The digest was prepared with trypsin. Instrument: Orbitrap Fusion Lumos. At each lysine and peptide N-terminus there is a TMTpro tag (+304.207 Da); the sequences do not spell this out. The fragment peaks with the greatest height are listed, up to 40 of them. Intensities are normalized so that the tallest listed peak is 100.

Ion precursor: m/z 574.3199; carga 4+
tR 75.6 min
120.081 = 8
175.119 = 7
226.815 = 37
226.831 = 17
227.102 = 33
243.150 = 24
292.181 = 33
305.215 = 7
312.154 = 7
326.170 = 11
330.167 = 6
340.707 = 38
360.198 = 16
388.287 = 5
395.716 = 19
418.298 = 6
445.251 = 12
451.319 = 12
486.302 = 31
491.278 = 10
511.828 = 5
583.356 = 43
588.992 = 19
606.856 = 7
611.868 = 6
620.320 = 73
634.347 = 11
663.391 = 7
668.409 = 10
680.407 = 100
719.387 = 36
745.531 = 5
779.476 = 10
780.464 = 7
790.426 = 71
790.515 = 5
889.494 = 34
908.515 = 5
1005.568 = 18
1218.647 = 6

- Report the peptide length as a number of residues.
  19 residues long.

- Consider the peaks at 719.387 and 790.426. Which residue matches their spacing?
  Delta = 71.039; match: alanine (A) (residue mass 71.037).

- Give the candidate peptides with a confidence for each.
  #1 GEEVAVLTDAPEVPPPITR 99%

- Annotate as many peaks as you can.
  175.119 → y1
227.102 → internal PE
292.181 → y5 2+
305.215 → cleaved tag
312.154 → internal LTD-H2O
326.170 → internal PEV
330.167 → internal LTD
340.707 → y6 2+
486.302 → y4
491.278 → b2
583.356 → y5
620.320 → b3
680.407 → y6
719.387 → b4
779.476 → y7
790.426 → b5
889.494 → b6
908.515 → y8
1005.568 → y9
1218.647 → b9

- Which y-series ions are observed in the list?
  y1, y4, y5, y6, y7, y8 and y9.

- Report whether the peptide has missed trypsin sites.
  There are none.

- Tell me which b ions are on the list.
  b2, b3, b4, b5, b6 and b9.

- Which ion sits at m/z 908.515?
  It is y8 at m/z 908.515: the last 8 residues (EVPPPITR), charge 1+.